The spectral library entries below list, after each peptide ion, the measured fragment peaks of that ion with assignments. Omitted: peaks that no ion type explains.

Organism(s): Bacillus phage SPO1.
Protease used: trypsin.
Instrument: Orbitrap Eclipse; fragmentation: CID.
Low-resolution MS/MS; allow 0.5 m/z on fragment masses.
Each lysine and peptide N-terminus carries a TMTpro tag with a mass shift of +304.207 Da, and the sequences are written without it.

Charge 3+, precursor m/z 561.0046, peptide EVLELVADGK
397.19 5 = y5++
444.86 22 = b5++ or y6-H2O++
451.18 18 = y1
452.13 4 = y1 M+1
494.36 100 = b6++
508.22 34 = y2
529.75 86 = b7++
533.23 8 = b2
587.12 12 = b8++
623.13 24 = y3
888.46 9 = b5
Estimated confidence: secure

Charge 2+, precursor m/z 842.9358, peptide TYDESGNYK
378.23 6 = a1
406.17 13 = b1
451.17 42 = y1
452.10 7 = y1 M+1
614.22 18 = y2
684.05 100 = b3
685.15 7 = b3 M+1
728.17 15 = y3
785.24 22 = y4
813.14 25 = b4
833.90 24 = prec-H2O++
872.27 25 = y5
900.25 12 = b5
957.23 7 = b6
1001.18 70 = y6
1002.24 15 = y6 M+1
1071.30 20 = b7
1072.18 16 = b7 M+1
1116.42 9 = y7
1234.23 34 = b8
1235.23 9 = b8 M+1
1279.25 28 = y8
Estimated confidence: secure

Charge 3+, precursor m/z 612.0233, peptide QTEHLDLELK
400.77 41 = b4++
451.19 47 = y1
452.19 6 = y1 M+1
457.13 19 = b5++
514.80 72 = b6++
564.24 50 = y2
565.23 4 = y2 M+1
571.21 50 = b7++
635.74 100 = b8++
663.14 10 = b3
691.97 32 = b9++
693.28 24 = y3
694.17 4 = y3 M+1
806.34 15 = y4
921.27 17 = y5
922.26 7 = y5 M+1
Estimated confidence: secure

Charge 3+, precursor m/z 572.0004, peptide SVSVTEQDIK
404.24 8 = y4++
445.16 15 = b6-H2O++
451.14 68 = y1
452.21 9 = y1 M+1
454.26 9 = b6++
468.69 3 = y5++
518.16 9 = b7++
550.30 5 = a3
564.25 14 = y2
632.28 100 = b9++
661.28 3 = y3-H2O
677.24 12 = b4
678.16 2 = b4 M+1
679.27 11 = y3
807.27 3 = y4
907.29 9 = b6
908.38 2 = b6 M+1
Estimated confidence: secure